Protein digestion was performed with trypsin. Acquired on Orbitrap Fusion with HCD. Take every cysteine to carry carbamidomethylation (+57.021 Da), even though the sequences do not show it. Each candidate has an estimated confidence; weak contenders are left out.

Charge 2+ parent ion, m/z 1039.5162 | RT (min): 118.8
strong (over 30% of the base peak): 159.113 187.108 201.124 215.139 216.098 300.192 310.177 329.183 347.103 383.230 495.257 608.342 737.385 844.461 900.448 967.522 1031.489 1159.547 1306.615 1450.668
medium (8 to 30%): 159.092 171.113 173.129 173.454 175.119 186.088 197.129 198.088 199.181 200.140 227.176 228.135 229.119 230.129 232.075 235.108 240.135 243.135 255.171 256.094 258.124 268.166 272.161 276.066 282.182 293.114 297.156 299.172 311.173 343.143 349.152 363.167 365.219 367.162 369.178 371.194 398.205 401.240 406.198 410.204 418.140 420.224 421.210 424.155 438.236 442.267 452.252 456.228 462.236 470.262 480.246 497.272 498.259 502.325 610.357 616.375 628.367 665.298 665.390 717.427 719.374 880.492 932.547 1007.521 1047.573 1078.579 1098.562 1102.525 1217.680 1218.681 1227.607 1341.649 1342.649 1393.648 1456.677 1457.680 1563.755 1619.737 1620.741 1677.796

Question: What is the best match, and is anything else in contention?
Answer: SVLTNLGSFGAMYELGQYK
How sure: confident, 99%

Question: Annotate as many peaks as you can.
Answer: 159.113 a2, 171.113 internal LG, 186.088 internal GQ, 187.108 b2, 197.129 internal LT-H2O, 198.088 internal TN-H2O, 200.140 internal NL-CO, 215.139 internal LT, 216.098 internal TN, 228.135 internal NL, 235.108 internal SF, 243.135 internal EL, 282.182 b3-H2O, 293.114 internal YE, 299.172 internal LGQ, 300.192 b3, 310.177 y2, 311.173 internal LTN-H2O, 329.183 internal LTN, 349.152 internal GQY, 363.167 internal SFGA, 383.230 b4-H2O, 401.240 b4, 406.198 internal YEL, 420.224 y3-H2O, 421.210 y3-NH3, 424.155 internal MYE, 438.236 y3, 442.267 internal LTNL, 462.236 internal LGQY, 495.257 y4, 497.272 b5-H2O, 498.259 b5-NH3, 608.342 y5, 610.357 b6-H2O, 628.367 b6, 719.374 y6-H2O, 737.385 y6, 900.448 y7, 1031.489 y8, 1102.525 y9, 1159.547 y10, 1306.615 y11, 1341.649 b13, 1342.649 b13 iso1, 1393.648 y12, 1450.668 y13, 1563.755 y14, 1677.796 y15

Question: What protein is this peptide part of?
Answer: Phosphoribosylformylglycinamidine cyclo-ligase (purM, Q8REV3), residues 33 to 51.

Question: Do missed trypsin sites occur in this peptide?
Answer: No site was missed.

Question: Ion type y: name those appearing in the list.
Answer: y2, y3, y4, y5, y6, y7, y8, y9, y10, y11, y12, y13, y14 and y15.

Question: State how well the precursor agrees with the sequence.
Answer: With a calculated m/z of 1039.5168, the error comes to -0.6 ppm.